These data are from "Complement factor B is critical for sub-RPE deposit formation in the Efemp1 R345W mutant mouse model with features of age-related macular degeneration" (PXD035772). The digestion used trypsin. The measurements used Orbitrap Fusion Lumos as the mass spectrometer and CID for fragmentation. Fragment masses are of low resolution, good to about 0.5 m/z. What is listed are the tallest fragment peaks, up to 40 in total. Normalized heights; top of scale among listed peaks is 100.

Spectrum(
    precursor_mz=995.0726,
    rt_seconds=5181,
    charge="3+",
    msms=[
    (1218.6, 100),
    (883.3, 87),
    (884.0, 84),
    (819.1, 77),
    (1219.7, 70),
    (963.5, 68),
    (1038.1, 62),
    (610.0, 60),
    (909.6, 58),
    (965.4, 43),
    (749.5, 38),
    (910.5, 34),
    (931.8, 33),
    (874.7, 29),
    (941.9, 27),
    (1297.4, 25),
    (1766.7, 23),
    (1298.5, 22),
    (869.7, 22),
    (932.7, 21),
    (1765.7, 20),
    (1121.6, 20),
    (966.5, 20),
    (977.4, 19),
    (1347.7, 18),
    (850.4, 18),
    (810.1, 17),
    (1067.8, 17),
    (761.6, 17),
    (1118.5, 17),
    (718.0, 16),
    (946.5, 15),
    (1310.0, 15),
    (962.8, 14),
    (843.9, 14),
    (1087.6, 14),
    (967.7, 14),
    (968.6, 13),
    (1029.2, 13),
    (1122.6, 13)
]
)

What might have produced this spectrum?
(+229.16)-C(+57.02)DTEDDC(+57.02)GDHSDEPPDC(+57.02)PEFK(+229.16)
Est. probability: 0.99

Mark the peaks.
y8²⁺ = 610.0; b10²⁺ = 718.0; y4 = 749.5; b11²⁺ = 761.6; b12-H2O²⁺ = 810.1; b12²⁺ = 819.1; y12²⁺ = 843.9; b5 = 850.4; b13²⁺ = 883.3; y5 = 909.6; y5 13C = 910.5; b14²⁺ = 931.8; b6 = 965.4; b6 13C = 966.5; b16-H2O²⁺ = 1029.2; b16²⁺ = 1038.1; y16²⁺ = 1067.8; y7 = 1121.6; y7 13C = 1122.6; y8 = 1218.6; y8 13C = 1219.7; b9 = 1297.4; b9 13C = 1298.5; y9 = 1347.7; b13 = 1765.7; b13 13C = 1766.7